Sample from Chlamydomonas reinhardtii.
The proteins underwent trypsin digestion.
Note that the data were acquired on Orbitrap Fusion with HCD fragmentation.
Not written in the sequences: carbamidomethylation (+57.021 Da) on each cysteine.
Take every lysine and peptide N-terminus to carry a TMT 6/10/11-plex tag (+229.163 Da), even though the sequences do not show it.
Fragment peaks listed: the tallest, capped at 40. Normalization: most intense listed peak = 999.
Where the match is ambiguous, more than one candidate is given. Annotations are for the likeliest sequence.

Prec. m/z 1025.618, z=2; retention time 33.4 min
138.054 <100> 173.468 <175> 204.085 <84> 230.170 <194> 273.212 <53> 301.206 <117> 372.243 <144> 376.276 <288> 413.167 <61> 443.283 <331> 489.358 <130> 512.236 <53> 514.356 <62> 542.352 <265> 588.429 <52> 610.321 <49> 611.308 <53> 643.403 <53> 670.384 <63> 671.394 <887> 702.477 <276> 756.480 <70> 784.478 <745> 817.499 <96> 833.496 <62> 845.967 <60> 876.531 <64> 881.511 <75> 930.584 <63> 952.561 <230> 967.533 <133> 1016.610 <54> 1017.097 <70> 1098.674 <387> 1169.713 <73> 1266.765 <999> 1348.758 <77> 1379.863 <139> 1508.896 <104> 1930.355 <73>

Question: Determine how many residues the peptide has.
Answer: Residue count: 16.

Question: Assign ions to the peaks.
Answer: y1 +K = 376.28; y2 +L = 489.36; y3 +V = 588.43; y4 +N = 702.48; y5 +D = 817.50; y6 +L = 930.58; y8 +PA = 1098.67; y9 +A = 1169.71; y10 +P = 1266.77; y12 +EL = 1508.90; b1 +A = 301.21; b2 +A = 372.24; b3 +A = 443.28; b4 +V = 542.35; b5 +E = 671.39; b6 +L = 784.48; b8 +PA = 952.56; b12 = 1348.76; a1 = 273.21; a4 = 514.36; a5 = 643.40; a6 = 756.48; p-H2O^2 = 1016.61; int. PALDNV = 610.32; whole tag = 230.17

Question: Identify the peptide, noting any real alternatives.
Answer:
1. AAAVELPAPALDNVLK - 99%

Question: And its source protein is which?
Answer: Nucleolar complex protein 2 (CHLRE_09g391652v5, A0A2K3DE77), residues 479 to 494.

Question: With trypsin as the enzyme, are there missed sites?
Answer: No site was missed.

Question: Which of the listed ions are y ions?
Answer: y1, y2, y3, y4, y5, y6, y8, y9, y10 and y12.